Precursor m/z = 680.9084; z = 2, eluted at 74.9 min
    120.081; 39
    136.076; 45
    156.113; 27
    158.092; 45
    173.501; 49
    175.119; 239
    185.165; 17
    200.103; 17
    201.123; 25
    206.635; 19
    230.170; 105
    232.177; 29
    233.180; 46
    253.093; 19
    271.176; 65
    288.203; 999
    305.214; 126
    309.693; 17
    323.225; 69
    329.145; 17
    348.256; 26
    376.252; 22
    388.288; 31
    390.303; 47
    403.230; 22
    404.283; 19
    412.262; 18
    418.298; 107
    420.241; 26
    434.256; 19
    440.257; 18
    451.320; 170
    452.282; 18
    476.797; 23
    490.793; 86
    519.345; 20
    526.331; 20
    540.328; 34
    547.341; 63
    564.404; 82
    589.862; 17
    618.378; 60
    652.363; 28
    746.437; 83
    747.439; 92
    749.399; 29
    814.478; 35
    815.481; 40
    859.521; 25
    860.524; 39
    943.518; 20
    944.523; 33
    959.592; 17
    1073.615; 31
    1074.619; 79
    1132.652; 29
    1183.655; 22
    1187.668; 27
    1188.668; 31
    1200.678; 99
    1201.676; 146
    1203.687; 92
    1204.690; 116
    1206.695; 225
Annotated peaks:
y1 +R	175.12
y2 +L	288.20
y3 +D	403.23
y7	814.48
y8 +E	943.52
b1 +[TMTpro]-L	418.30
b2 +E	547.34
b3 +A	618.38
b4 +Q	746.44
b5 +L	859.52
b7 +VD	1073.62
y1-NH3	158.09
y2-NH3	271.18
a1	390.30
a2	519.35
int(AQ)	200.10
int(EAQ)	329.15
whole tag	305.21
Leading candidate: [TMTpro]-LEAQLVDLR
ID confidence: 0.99
Mods: a TMTpro tag on the N-terminus | Calculated monoisotopic mass: 1359.8047 Da | Matched intensity: 47% | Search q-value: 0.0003 | Protein match: Golgi-associated PDZ and coiled-coil motif-containing protein (Gopc, A0A8I5ZTW6) | Residues: 95-103 | Neutral mass: 1359.802 Da | Order not fixed by the main ion series: none

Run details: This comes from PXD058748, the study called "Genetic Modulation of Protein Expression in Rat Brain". The analysed material came from Rattus norvegicus. Recorded for this sample: material: whole brain. The proteins had been digested by trypsin. Instrument = Orbitrap Fusion; fragmentation = HCD.